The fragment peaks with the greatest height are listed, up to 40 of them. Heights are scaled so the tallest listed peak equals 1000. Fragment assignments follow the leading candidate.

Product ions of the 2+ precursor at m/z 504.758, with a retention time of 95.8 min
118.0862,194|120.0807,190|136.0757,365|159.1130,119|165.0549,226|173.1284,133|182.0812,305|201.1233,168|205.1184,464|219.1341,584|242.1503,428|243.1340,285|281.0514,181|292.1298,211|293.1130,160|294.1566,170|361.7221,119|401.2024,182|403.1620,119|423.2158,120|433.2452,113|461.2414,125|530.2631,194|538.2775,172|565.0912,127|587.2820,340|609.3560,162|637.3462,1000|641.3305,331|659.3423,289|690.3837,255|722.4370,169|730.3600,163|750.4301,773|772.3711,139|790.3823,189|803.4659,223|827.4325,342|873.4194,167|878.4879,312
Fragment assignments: 118.0862: y1, 136.0757: immonium Y, 201.1233: y2-H2O, 219.1341: y2, 433.2452: a4, 461.2414: b4, 530.2631: y5-H2O, 641.3305: b6-H2O, 659.3423: b6, 772.3711: b7-H2O, 790.3823: b7, 827.4325: y8-H2O, 873.4194: b8-H2O
Candidates, best first:
1. YPSLPTMTV (high, 99%)
Mods: none
Explained intensity: 31%
Bonds covered: 4 of 8
From protein: Immunoglobulin-binding protein 1 (IGBP1, P78318)
Organism: Homo sapiens
Neutral mass: 1007.501 Da
Residues whose order the peaks leave open: Y1-L4, P5-T6

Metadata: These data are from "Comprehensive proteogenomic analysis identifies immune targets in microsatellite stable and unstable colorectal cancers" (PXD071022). Species: Homo sapiens. Conditions of this sample: material: primary tumor tissue (colon); clinical group: colorectal adenocarcinoma; extract: HLA class I peptides (W6/32 immunoprecipitation). Which protease was used? None; the peptides were measured undigested. Recorded on Orbitrap Ascend.